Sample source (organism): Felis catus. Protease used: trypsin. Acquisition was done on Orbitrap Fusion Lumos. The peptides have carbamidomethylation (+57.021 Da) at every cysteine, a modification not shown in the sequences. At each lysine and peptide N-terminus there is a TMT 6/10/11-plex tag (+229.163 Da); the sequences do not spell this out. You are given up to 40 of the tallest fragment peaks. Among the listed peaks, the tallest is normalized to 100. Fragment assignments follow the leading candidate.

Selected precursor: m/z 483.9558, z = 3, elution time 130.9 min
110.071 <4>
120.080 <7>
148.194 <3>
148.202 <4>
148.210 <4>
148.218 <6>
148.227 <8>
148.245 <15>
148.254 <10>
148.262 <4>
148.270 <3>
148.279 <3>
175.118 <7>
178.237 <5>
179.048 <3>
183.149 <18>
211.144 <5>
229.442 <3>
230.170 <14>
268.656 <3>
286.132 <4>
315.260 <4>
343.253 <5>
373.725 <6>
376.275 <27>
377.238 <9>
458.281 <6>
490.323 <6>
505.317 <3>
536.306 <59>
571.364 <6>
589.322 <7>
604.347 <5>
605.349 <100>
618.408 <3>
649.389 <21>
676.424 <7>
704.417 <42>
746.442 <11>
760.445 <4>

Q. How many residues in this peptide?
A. It has 8 residues.

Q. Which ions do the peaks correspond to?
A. 376.275 is y1 +K, 536.306 is y2 +C, 268.656 is y2++, 649.389 is y3 +L, 746.442 is y4 +P, 373.725 is y4++, 377.238 is b1 +F, 490.323 is b2 +L, 605.349 is b3 +D, 704.417 is b4 +V, 676.424 is a4, 183.149 is int PL-CO, 211.144 is int PL, 120.080 is Imm-F, 230.170 is intact tag

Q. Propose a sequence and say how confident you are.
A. FLDVPLCK [very high]

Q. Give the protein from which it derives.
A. Folate receptor-like domain-containing protein (FOLR1, A0ABI8A8Z9), residues 151 to 158.

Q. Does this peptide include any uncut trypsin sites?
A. No missed cleavages.

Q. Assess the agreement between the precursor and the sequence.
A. The deviation from the calculated m/z of 483.9562 is -0.8 ppm.

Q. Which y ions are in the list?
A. y1, y2, y3 and y4.